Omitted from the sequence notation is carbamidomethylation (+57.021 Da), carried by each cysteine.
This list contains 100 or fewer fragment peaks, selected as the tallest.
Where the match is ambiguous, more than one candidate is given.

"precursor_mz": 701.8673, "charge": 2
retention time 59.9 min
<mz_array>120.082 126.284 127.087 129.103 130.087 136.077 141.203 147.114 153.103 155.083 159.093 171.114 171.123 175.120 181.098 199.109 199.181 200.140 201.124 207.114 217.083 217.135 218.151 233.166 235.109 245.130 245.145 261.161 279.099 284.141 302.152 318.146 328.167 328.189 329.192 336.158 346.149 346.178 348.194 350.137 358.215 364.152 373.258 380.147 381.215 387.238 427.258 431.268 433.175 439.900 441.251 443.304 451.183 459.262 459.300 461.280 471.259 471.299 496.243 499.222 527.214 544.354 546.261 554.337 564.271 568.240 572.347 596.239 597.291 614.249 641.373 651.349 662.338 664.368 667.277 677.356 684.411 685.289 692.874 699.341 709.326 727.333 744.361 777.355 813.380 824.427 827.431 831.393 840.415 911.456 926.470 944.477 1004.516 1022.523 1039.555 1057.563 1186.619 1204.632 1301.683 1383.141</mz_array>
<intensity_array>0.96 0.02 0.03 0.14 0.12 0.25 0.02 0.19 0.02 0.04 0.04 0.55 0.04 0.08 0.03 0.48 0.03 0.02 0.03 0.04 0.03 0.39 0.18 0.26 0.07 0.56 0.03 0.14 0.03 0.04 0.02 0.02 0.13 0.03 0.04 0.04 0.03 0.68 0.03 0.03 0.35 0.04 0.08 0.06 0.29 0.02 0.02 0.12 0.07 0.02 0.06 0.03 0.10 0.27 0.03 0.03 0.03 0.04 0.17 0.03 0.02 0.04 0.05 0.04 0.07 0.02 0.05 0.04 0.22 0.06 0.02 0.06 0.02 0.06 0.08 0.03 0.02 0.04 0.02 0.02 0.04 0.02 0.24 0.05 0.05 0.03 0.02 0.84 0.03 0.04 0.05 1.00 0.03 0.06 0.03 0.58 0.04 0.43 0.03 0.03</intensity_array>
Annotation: 147.114 is y(1) +K, 218.151 is y(2) +A, 381.215 is y(3) +Y, 496.243 is y(4) +D, 597.291 is y(5) +T, 744.361 is y(6) +F, 831.393 is y(7) +S, 944.477 is y(8) +L, 1057.563 is y(9) +L, 1204.632 is y(10) +F, 1301.683 is y(11) +P, 651.349 is y(11)++, 199.109 is b(2) +TP, 346.178 is b(3) +F, 459.262 is b(4) +L, 572.347 is b(5) +L, 1022.523 is b(9), 129.103 is y(1)-H2O, 130.087 is y(1)-NH3, 200.140 is y(2)-H2O, 201.124 is y(2)-NH3, 727.333 is y(6)-NH3, 813.380 is y(7)-H2O, 926.470 is y(8)-H2O, 1039.555 is y(9)-H2O, 1186.619 is y(10)-H2O, 181.098 is b(2)-H2O, 328.167 is b(3)-H2O, 441.251 is b(4)-H2O, 554.337 is b(5)-H2O, 641.373 is b(6)-H2O, 1004.516 is b(9)-H2O, 171.114 is a(2), 431.268 is a(4), 544.354 is a(5), 207.114 is internal SF-CO, 217.083 is internal TD, 217.135 is internal PF-CO, 233.166 is internal FL-CO, 235.109 is internal SF, 245.130 is internal PF, 261.161 is internal FL, 279.099 is internal DY, 318.146 is internal SFT-H2O, 336.158 is internal SFT, 348.194 is internal LSF, 350.137 is internal DYA, 358.215 is internal PFL, 364.152 is internal FTD, 380.147 is internal TDY, 451.183 is internal SFTD, 461.280 is internal FLLS, 471.299 is internal PFLL, 527.214 is internal FTDY, 120.082 is imm(F), 136.077 is imm(Y)
Suggested sequence: TPFLLSFTDYAK
Reliability: 99%
Other possibilities: none
PTMs: none; Precursor mass error: +1.4 ppm; Bond coverage: 11 of 11; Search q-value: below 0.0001; Neutral mass: 1401.720 Da; Order taken from the database: none

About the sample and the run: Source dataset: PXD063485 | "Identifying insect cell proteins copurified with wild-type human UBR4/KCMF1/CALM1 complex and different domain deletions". The sample comes from Trichoplusia ni. Sample conditions: strain: High Five cells; material: purified recombinant human UBR4/KCMF1/CALM1 complex with copurified insect proteins; extract: HisTrap affinity and size-exclusion purification. Proteins were cut into peptides with trypsin. Note that the data were acquired on Orbitrap Exploris 480 with HCD fragmentation.